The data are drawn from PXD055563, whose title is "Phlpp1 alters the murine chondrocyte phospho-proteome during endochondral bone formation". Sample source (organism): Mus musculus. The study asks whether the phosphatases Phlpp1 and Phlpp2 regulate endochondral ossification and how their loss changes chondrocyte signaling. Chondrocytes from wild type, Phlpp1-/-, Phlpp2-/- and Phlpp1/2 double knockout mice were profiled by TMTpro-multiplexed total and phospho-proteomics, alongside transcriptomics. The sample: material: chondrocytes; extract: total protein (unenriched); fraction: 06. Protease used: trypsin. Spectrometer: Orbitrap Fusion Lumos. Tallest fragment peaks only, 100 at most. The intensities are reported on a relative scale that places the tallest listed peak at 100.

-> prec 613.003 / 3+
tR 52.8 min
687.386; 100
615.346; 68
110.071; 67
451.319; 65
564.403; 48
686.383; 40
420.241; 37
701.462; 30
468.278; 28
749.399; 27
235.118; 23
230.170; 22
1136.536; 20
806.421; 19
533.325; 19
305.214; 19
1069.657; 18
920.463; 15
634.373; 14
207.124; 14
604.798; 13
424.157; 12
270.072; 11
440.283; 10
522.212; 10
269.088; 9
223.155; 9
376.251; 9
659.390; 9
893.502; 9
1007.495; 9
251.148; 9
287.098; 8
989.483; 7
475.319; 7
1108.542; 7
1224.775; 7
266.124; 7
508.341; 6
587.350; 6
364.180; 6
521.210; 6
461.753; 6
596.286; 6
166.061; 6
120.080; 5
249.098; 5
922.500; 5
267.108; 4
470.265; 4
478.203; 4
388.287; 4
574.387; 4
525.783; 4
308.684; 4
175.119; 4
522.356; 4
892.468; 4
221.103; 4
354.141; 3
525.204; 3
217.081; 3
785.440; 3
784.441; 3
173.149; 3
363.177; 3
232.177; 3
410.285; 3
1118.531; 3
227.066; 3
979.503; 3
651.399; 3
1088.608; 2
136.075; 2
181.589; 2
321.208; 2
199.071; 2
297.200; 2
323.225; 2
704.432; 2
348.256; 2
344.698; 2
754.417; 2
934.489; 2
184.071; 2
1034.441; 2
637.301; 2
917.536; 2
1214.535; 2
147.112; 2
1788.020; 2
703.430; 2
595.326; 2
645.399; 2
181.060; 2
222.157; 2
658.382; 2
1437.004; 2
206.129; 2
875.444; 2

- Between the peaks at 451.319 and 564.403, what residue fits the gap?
  The interval measures 113.084 and matches leucine or isoleucine (L/I), residue mass 113.084.

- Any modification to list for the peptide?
  Yes. Present: a TMTpro tag on the N-terminus and a TMTpro tag on K11.

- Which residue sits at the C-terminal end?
  Lysine, i.e. K.

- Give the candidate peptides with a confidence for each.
  #1 [+304.2071]-DITDGNSEHLK[+304.2071] | 99%

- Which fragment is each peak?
  110.071 is immonium H, 451.319 is y(1), 564.403 is y(2), 420.241 is b(1), 701.462 is y(3), 749.399 is b(4), 1136.536 is b(8), 806.421 is b(5), 533.325 is b(2), 305.214 is intact tag, 920.463 is b(6), 634.373 is b(3), 1007.495 is b(7), 287.098 is internal DGN, 989.483 is b(7)-H2O, 1108.542 is a(8), 892.468 is a(6), 354.141 is internal SEH, 1118.531 is b(8)-H2O, 979.503 is a(7), 1088.608 is y(7), 637.301 is b(9)++, 917.536 is y(5)